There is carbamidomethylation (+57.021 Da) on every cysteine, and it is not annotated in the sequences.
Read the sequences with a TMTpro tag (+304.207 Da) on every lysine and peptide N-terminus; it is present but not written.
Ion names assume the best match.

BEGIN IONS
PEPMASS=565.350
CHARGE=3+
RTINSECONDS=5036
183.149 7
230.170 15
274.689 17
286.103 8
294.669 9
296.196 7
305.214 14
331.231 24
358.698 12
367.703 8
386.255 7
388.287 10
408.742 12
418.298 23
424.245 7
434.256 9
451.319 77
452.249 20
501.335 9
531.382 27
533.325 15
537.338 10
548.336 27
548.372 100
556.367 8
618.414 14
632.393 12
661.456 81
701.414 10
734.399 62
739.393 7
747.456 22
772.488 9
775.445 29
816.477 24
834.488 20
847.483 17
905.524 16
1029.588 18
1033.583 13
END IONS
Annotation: [(451.319, "y1"), (548.372, "y2"), (274.689, "y2^2+"), (434.256, "b1"), (734.399, "b4"), (847.483, "b5"), (1029.588, "b7-H2O"), (305.214, "whole tag")]
Proposed peptides: {"EATQILSVPK": "fairly high, 90%"}
Mods: only the fixed ones
Chemical formula: C64[13C]14H134N14[15N]4O22
Matched intensity: 38%
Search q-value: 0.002
Organism: Homo sapiens
Order not shown by the fragments: A2-Q4, L6-V8
Another precursor seems to contribute: LLSESAQPLK, 3+, precursor 565.35. Ions: b2 531.382, b3 618.414, y3 661.456, b4 747.456, b5 834.488, b6 905.524, b7 1033.583

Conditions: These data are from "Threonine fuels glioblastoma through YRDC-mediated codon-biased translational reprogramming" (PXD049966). The specimen is from Homo sapiens. Cell pellets lysed in NP-40 buffer with protease and phosphatase inhibitors; 50 µg protein trypsin-digested, TMTpro labelled, fractionated, and analysed on an Orbitrap Fusion Lumos with MS2 acquisition. Sample conditions: strain: GSC456; material: glioblastoma stem cells; health: glioblastoma; fraction: 04. Digested with trypsin. MS2 spectra: HCD, acquired on Orbitrap Fusion Lumos.